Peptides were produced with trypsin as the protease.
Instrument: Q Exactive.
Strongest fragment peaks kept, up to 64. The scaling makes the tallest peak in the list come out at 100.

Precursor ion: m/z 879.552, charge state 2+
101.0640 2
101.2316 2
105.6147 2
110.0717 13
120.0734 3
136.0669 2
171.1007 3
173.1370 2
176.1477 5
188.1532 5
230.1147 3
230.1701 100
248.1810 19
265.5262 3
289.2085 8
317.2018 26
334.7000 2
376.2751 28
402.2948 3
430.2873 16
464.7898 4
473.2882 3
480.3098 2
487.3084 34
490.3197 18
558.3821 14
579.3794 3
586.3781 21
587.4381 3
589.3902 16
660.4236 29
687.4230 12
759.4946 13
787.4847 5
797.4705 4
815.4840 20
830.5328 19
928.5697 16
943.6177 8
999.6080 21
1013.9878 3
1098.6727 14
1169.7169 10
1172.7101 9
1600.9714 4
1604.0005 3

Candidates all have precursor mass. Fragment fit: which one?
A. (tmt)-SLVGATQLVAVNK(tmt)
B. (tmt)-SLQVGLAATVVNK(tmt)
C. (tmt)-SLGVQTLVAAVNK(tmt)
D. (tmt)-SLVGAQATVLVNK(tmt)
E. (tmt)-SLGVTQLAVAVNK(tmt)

Answer: E
For the b and y ions, the match counts are 12 for A, 6 for B, 15 for C, 9 for D and 18 for E.

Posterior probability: 0.99
Peak identities: 376.2751 (y1); 490.3197 (y2); 589.3902 (y3); 660.4236 (y4); 759.4946 (y5); 830.5328 (y6); 943.6177 (y7); 1172.7101 (y9); 317.2018 (b1); 430.2873 (b2); 487.3084 (b3); 586.3781 (b4); 687.4230 (b5); 815.4840 (b6); 928.5697 (b7); 999.6080 (b8); 1098.6727 (b9); 1169.7169 (b10); 473.2882 (y2-17); 797.4705 (b6-18); 289.2085 (a1); 402.2948 (a2); 558.3821 (a4); 787.4847 (a6); 230.1147 (internal TQ); 230.1701 (whole tag)